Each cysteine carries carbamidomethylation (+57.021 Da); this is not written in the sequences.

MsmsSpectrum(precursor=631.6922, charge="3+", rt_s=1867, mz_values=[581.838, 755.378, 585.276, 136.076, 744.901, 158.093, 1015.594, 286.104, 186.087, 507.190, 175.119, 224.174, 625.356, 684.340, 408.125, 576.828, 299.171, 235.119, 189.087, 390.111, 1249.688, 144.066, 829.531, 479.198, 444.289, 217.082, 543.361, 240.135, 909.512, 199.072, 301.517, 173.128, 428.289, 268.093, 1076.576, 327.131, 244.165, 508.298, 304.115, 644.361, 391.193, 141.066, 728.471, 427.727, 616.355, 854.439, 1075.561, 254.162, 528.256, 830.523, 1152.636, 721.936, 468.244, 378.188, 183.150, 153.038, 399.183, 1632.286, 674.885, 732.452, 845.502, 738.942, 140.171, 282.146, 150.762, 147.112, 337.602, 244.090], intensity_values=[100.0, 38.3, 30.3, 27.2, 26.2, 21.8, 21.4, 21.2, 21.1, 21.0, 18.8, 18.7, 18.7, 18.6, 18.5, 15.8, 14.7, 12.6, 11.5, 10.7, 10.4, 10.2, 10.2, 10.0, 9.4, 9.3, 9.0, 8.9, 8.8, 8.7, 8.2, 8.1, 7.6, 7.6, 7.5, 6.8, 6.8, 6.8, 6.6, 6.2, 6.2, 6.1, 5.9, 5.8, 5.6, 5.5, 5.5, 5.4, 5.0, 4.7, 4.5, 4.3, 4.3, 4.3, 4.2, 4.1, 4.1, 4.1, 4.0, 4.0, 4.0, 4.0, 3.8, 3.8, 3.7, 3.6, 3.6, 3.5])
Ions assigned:
175.12  y1 +R
444.29  y4 +IGV
543.36  y5 +V
728.47  y7 +GK
829.53  y8 +T
1015.59  y10 +GE
508.30  y10++
1152.64  y11 +H
576.83  y11++
1249.69  y12 +P
625.36  y12++
674.89  y13++ +V
738.94  y14++ +K
217.08  b2 +DT
304.12  b3 +S
644.36  b6 +LKV
468.24  b9++ +PHG
158.09  y1-NH3
616.36  y12-H2O++
199.07  b2-H2O
286.10  b3-H2O
399.18  b4-H2O
189.09  a2
428.29  internal SLKV
Proposed peptide: DTSLKVPHGETGKVIGVR
ID confidence: almost certain, 99%
Formula: C82H141N25O26
Calculated monoisotopic mass: 1892.0480 Da
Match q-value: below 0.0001
Protein's organism: Streptomyces peucetius

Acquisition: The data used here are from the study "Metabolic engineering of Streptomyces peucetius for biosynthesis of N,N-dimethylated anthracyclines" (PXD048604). Sample: Streptomyces peucetius subsp. caesius. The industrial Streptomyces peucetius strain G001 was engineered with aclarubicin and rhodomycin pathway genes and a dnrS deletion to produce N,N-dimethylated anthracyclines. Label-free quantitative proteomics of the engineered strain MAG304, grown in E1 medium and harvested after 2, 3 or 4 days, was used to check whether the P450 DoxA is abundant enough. Protease for the digest: trypsin. Note that the data were acquired on Q Exactive HF with HCD fragmentation.